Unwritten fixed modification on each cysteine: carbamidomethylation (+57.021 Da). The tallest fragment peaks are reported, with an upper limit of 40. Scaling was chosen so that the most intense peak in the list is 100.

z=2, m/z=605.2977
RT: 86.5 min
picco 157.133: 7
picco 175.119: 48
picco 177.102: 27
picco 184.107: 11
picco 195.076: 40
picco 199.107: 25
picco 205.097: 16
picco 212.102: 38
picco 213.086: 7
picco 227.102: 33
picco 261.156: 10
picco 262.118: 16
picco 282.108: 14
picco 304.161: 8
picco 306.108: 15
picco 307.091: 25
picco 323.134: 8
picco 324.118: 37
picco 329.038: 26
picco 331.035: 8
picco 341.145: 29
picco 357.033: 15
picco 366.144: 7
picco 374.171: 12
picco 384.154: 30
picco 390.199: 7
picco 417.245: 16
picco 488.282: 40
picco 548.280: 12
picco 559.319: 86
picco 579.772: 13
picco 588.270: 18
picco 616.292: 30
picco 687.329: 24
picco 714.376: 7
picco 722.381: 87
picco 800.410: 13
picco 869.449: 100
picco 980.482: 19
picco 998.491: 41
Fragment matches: 175.12 (y1); 304.16 (y2); 417.25 (y3); 488.28 (y4); 559.32 (y5); 722.38 (y6); 869.45 (y7); 998.49 (y8); 548.28 (y9^2+); 212.10 (b2); 341.15 (b3); 980.48 (y8-18); 195.08 (b2-17); 323.13 (b3-18); 324.12 (b3-17); 184.11 (a2); 199.11 (internal PE-28); 227.10 (internal PE); 374.17 (internal PEF)
First choice: NPEFYAALER
Match probability: 0.99
Mods: none
Formula: C55H80N14O17
Calculated mass: 1208.5826 Da
Precursor error: -1.4 ppm
Matched intensity: 67%
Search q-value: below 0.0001
From protein: Transglycosylase SLT domain-containing protein (SPO2296, Q5LR36)
Further peaks fit a co-eluting peptide: GFGFIAPEEGGK, 2+, precursor 604.80. Ions: 205.10 (b2); 261.16 (y3); 262.12 (b3); 390.20 (y4); 616.29 (y6); 687.33 (y7); 800.41 (y8)

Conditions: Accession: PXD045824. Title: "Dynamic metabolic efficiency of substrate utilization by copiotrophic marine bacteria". Organisms in this study: Alteromonas macleodii and Ruegeria pomeroyi DSS-3. Sample conditions: strain: DSS-3; material: cells; medium: acetate. Proteins were subjected to digestion with trypsin. Source instrument: Orbitrap Fusion.